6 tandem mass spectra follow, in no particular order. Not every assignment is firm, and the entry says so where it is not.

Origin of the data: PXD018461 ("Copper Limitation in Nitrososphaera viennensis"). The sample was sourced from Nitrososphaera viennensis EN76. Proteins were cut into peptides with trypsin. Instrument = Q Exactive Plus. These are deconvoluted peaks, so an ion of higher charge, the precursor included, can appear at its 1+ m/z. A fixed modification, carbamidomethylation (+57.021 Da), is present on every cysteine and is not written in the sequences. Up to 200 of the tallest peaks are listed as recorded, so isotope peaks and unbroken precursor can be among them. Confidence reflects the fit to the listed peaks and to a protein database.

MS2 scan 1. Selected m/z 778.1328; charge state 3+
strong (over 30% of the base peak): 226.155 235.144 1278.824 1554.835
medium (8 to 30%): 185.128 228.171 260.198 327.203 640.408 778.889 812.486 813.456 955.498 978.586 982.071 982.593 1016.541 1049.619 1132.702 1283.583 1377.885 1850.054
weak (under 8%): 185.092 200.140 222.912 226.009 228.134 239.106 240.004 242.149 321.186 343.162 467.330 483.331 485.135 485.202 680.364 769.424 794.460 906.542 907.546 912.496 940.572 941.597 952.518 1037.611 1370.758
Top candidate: no reliable match

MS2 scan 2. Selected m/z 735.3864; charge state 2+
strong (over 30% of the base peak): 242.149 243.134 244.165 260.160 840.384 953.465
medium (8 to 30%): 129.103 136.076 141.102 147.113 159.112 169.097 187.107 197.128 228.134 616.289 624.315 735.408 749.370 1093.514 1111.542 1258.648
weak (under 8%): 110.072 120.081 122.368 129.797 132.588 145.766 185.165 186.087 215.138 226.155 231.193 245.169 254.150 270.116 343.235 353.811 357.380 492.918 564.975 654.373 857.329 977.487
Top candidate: HLELMTDLASVQI, probability 95%
What each peak is: [(110.072, "immonium H"), (242.149, "y2-H2O"), (243.134, "y2-NH3"), (260.160, "y2"), (624.315, "b5"), (840.384, "b7"), (953.465, "b8"), (977.487, "y9"), (1093.514, "b10-H2O"), (1111.542, "b10")]

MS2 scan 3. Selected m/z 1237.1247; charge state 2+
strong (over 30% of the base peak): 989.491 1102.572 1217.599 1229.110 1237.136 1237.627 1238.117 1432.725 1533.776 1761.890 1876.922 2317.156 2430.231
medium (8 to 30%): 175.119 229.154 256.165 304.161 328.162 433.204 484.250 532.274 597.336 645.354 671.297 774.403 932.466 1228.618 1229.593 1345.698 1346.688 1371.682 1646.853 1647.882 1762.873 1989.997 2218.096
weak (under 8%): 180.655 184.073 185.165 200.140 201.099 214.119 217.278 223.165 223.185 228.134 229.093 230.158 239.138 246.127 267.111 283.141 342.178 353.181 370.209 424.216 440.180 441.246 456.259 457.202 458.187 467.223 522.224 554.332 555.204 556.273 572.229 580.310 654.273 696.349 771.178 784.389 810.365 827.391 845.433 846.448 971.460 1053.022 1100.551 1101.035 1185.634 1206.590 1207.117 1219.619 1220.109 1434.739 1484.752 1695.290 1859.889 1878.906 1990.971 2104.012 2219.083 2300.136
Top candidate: none found

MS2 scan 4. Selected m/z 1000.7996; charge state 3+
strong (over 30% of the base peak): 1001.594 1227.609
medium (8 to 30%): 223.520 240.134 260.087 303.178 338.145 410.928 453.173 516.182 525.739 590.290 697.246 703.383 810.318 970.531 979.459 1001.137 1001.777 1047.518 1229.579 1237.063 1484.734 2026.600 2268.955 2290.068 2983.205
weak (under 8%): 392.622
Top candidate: no peptide assigned

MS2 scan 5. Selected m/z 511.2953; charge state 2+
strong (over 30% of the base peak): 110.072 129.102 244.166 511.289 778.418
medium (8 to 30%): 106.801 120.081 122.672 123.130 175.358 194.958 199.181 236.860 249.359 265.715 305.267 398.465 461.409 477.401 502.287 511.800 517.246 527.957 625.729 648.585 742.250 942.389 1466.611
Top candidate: FYRLPTPK, probability 30% or other, probability 70%
What each peak is: [(120.081, "immonium F"), (129.102, "y1-H2O"), (244.166, "y2"), (502.287, "precursor-H2O++"), (778.418, "b6")]

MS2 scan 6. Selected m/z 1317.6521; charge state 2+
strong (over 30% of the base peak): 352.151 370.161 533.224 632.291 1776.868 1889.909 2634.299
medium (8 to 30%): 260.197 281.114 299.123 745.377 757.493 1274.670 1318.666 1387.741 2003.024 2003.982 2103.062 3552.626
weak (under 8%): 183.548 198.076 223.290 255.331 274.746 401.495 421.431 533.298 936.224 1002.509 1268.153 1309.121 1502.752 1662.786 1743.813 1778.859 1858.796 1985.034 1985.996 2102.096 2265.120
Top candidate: no peptide assigned